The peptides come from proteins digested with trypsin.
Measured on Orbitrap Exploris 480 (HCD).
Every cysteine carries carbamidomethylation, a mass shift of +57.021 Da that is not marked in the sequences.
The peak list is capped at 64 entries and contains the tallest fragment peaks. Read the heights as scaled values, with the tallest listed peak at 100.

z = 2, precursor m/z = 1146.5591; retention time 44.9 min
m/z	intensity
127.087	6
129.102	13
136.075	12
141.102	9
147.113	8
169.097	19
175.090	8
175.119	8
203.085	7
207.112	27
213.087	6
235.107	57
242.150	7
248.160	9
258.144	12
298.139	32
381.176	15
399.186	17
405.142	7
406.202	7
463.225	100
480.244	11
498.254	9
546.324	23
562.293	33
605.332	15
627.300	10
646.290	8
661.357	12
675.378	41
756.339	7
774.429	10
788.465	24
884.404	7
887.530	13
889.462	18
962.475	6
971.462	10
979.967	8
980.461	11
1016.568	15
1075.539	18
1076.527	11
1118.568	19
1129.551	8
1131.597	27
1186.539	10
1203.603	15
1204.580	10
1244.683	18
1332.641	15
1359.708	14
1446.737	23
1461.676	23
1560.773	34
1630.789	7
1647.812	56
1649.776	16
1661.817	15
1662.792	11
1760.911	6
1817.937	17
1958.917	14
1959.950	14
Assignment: AYVPAETVEEQWDLDGLQTK
How sure: 0.99
Modified residues: none; Theoretical neutral mass: 2291.0958 Da; Bonds covered: 14 of 19; Measured neutral mass: 2291.104 Da
Matched peaks: 129.102 -> y1-H2O, 136.075 -> imm Y, 147.113 -> y1, 207.112 -> a2, 235.107 -> b2, 248.160 -> y2, 298.139 -> internal PAE, 399.186 -> internal PAET, 498.254 -> internal PAETV, 546.324 -> y5, 627.300 -> internal PAETVE, 661.357 -> y6, 774.429 -> y7, 889.462 -> y8, 971.462 -> y17-NH3++, 979.967 -> y17++, 980.461 -> y17++ 13C, 1075.539 -> y9, 1203.603 -> y10, 1332.641 -> y11, 1461.676 -> y12, 1560.773 -> y13, 1661.817 -> y14, 1958.917 -> y17